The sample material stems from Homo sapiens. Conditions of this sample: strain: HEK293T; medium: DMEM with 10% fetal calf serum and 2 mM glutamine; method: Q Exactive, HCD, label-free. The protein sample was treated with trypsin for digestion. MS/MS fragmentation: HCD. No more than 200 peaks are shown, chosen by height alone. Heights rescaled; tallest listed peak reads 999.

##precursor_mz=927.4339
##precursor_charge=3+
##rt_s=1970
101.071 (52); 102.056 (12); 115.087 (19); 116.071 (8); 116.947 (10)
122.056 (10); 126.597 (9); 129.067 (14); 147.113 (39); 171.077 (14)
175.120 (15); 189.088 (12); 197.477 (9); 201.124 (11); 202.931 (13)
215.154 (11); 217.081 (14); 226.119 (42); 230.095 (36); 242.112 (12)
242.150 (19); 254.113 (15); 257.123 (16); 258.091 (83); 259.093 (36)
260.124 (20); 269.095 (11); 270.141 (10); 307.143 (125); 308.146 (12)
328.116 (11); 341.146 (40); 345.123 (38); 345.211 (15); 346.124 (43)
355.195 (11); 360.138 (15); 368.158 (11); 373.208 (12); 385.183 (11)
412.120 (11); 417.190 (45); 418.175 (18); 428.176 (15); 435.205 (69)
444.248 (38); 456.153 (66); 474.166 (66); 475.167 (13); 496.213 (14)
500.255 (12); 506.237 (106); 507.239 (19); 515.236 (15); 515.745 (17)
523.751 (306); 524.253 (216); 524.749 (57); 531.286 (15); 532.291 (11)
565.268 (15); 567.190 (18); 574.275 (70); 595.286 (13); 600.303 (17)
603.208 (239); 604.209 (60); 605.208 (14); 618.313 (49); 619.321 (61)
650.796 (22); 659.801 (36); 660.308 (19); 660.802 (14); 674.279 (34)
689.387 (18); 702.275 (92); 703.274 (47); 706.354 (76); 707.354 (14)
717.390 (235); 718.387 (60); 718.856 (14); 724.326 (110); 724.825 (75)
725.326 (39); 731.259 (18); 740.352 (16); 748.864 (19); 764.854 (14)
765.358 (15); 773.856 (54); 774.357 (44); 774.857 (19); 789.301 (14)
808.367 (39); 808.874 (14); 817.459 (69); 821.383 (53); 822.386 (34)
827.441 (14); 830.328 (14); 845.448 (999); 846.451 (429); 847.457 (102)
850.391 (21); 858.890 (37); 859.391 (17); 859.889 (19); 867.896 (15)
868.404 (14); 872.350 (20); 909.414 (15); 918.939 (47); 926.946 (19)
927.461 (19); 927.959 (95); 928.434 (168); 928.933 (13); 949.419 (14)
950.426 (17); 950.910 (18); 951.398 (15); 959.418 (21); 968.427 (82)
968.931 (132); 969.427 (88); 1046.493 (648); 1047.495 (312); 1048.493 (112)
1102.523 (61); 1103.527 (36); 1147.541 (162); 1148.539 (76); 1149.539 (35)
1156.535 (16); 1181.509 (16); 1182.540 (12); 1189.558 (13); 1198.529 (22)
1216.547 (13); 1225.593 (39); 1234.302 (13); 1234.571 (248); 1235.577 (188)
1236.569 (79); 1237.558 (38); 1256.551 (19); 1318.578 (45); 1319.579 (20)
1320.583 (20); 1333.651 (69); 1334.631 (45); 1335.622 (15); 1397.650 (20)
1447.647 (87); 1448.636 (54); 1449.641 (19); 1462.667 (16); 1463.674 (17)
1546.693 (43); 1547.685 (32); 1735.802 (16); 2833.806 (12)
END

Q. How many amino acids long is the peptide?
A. A total of 25 residues.

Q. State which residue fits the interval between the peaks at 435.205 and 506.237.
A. The gap equals 71.032 and corresponds to alanine (A), which has a residue mass of 71.037.

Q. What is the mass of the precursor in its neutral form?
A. Take the m/z, subtract 1.00728, multiply what remains by 3, and you get 2779.280 Da.

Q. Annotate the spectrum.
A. 147.113 y1+ +K, 307.143 y2+ +C[+57.0215], 435.205 y3+ +Q, 506.237 y4+ +A, 619.321 y5+ +L, 706.354 y6+ +S, 821.383 y7+ +D, 1046.493 y9+ +PQ, 523.751 y9++, 1147.541 y10+ +T, 574.275 y10++, 1234.571 y11+ +S, 1333.651 y12+ +V, 1462.667 y13+ +E, 968.427 y17++, 444.248 b4+, 531.286 b5+ +S, 618.313 b6+ +S, 717.390 b7+ +V, 845.448 b8+ +Q, 1102.523 b10+ +PC[+57.0215], 1189.558 b11+ +S, 595.286 b11++, 659.801 b12++ +E, 1447.647 b13+ +E, 724.326 b13++, 1546.693 b14+ +V, 773.856 b14++, 867.896 b16++ +ST, 417.190 y3-H2O+, 418.175 y3-NH3+, 515.236 y9-NH3++, 565.268 y10-H2O++, 1216.547 y11-H2O+, 959.418 y17-H2O++, 600.303 b6-H2O+, 827.441 b8-H2O+, 650.796 b12-H2O++, 764.854 b14-H2O++, 765.358 b14-NH3++, 808.367 b15-H2O++, 858.890 b16-H2O++, 171.077 int ST-H2O, 189.088 int ST, 201.124 int IS, 217.081 int SE, 226.119 int QP, 230.095 int PC[+57.0215]-CO, 258.091 int PC[+57.0215], 259.093 int EE, 328.116 int SEE-H2O, 341.146 int PQD, 345.123 int PC[+57.0215]S, 346.124 int SEE, 428.176 int PQDS, 474.166 int PC[+57.0215]SE, 603.208 int PC[+57.0215]SEE, 702.275 int PC[+57.0215]SEEV, 101.071 imm Q, 102.056 imm E, 308.146 y2+ 13C, 475.167 int PC[+57.0215]SE 13C, 507.239 y4+ 13C, 524.253 y9++ 13C, 532.291 b5+ 13C, 604.209 int PC[+57.0215]SEE 13C, 605.208 int PC[+57.0215]SEE 13C2, 660.308 b12++ 13C, 703.274 int PC[+57.0215]SEEV 13C, 707.354 y6+ 13C, 718.387 b7+ 13C, 724.825 b13++ 13C, 725.326 b13++ 13C2, 774.357 b14++ 13C, 774.857 b14++ 13C2, 808.874 b15-H2O++ 13C, 822.386 y7+ 13C, 846.451 b8+ 13C, 847.457 b8+ 13C2, 859.391 b16-H2O++ 13C, 859.889 b16-H2O++ 13C2, 868.404 b16++ 13C, 968.931 y17++ 13C, 969.427 y17++ 13C2, 1047.495 y9+ 13C, 1048.493 y9+ 13C2, 1103.527 b10+ 13C, 1148.539 y10+ 13C, 1149.539 y10+ 13C2, 1235.577 y11+ 13C, 1463.674 y13+ 13C, 1547.685 b14+ 13C

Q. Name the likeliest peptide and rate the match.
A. RISSSSVQPC[+57.0215]SEEVSTPQDSLAQC[+57.0215]K
P(correct): 0.99

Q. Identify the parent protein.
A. Probable helicase with zinc finger domain (HELZ, P42694), residues 1761 to 1785.

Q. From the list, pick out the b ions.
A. b4, b5, b6, b7, b8, b10, b11, b12, b13, b14 and b16.